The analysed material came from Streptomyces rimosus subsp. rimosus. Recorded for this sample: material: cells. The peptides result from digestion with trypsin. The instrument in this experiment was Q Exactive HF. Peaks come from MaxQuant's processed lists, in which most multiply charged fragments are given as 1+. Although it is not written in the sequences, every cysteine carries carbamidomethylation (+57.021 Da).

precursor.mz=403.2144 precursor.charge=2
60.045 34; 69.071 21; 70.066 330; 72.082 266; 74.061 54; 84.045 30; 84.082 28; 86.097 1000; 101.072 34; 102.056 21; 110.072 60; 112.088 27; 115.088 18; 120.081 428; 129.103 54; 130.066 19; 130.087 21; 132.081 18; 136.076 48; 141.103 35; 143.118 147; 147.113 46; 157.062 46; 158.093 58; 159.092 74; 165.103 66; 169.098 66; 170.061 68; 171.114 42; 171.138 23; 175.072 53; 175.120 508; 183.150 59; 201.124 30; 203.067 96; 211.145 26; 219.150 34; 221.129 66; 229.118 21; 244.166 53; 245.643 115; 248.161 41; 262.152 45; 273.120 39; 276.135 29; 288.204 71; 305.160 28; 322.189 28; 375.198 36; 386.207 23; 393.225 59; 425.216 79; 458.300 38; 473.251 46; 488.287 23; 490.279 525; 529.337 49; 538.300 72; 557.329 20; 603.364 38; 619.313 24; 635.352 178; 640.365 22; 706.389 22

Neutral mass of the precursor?
Result 804.414 Da; calc: (m/z − 1.00728) × 2.

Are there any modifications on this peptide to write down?
No, none.

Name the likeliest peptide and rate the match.
SDIPAFR
Reliability: 98%

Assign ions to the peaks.
60.05 a1 | 70.07 imm. P | 86.10 imm. L/I | 112.09 imm. R-NH3 | 120.08 imm. F | 141.10 PA-CO internal | 158.09 y1-NH3 | 169.10 PA internal | 175.07 a2 | 175.12 y1 | 183.15 IP-CO internal | 201.12 DI-CO internal | 203.07 b2 | 211.15 IP internal | 229.12 DI internal | 245.64 y4^2 | 305.16 y2-NH3 | 322.19 y2 | 393.23 y3 | 473.25 y4-NH3 | 490.28 y4 | 603.36 y5

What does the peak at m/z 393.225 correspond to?
The signal at m/z 393.225 corresponds to y3, namely the last 3 residues (AFR), charge 1+.

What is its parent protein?
Large ribosomal subunit protein bL19 (rplS, A0ABY3YXD9), residues 14 to 20.